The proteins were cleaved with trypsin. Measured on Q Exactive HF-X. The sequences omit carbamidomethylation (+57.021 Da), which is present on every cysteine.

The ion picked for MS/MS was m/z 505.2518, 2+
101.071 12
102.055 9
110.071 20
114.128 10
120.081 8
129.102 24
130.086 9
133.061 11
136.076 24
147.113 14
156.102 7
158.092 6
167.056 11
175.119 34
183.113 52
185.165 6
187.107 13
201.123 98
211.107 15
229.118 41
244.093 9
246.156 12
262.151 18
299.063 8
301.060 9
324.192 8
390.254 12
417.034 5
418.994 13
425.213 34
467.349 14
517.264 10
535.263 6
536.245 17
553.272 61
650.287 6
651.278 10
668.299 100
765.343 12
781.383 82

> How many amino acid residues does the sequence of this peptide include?
Residues: 8.

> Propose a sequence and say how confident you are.
EVLDQYSR [0.99]

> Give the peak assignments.
175.119 -> y(1); 262.151 -> y(2); 425.213 -> y(3); 553.272 -> y(4); 668.299 -> y(5); 781.383 -> y(6); 229.118 -> b(2); 158.092 -> y(1)-NH3; 535.263 -> y(4)-H2O; 536.245 -> y(4)-NH3; 650.287 -> y(5)-H2O; 651.278 -> y(5)-NH3; 211.107 -> b(2)-H2O; 324.192 -> b(3)-H2O; 102.055 -> a(1); 201.123 -> a(2); 244.093 -> DQ internal; 101.071 -> imm(Q); 136.076 -> imm(Y)

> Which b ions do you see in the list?
b2.

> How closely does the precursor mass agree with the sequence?
The expected m/z is 505.2511, making the error +1.4 ppm.

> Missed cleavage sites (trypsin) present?
Missed cleavages: none.